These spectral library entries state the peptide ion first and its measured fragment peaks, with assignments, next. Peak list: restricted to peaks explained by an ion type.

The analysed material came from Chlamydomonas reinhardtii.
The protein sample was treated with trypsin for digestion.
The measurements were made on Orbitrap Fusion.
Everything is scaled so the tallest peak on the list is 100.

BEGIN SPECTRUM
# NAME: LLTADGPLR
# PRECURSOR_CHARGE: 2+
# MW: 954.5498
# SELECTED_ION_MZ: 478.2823
175.119	25 [y1]
199.181	59 [a2]
227.175	24 [b2]
442.277	54 [y4]
469.278	15 [precursor-H2O++]
557.304	24 [y5]
628.339	15 [y6]
729.389	100 [y7]
842.473	14 [y8]
END SPECTRUM
Confidence in the match: secure, 99%